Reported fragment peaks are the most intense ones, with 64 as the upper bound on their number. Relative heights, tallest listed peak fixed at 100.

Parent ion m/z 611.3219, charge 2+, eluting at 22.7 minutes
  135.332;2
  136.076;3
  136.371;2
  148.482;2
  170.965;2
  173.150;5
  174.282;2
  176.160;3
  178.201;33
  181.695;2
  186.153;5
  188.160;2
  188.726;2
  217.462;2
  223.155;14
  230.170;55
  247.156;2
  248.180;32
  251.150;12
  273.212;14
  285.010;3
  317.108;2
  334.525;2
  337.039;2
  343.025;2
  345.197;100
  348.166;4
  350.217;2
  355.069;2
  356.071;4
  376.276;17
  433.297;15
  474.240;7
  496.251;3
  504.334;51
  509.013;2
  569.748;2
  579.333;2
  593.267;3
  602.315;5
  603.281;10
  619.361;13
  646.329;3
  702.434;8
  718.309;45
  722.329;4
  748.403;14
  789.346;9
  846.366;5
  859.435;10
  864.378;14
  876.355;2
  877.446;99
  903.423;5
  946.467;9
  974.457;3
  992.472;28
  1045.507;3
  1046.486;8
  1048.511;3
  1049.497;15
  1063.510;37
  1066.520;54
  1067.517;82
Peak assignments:
376.28,y1
433.30,y2
504.33,y3
619.36,y4
748.40,y5
877.45,y6
345.20,b1
474.24,b2
603.28,b3
718.31,b4
789.35,b5
846.37,b6
859.44,y6-18
602.32,precursor-18^2
230.17,cleaved tag
Proposed peptide: (+229.16)-N(+0.98)EEDAGK(+229.16) 0.99
Chemical formula: C45[13C]8H86N10[15N]2O20 | Intensity explained: 50% | Bonds covered: 6 of 6 | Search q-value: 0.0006 | Organism: Mus musculus | Order taken from the database: none

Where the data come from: This one is from Mus musculus. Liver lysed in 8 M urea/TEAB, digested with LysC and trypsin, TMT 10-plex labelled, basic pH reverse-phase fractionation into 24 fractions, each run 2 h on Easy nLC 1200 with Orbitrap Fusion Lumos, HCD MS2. Protein digestion was performed with trypsin. The instrument was Orbitrap Fusion Lumos, and the fragmentation method was HCD.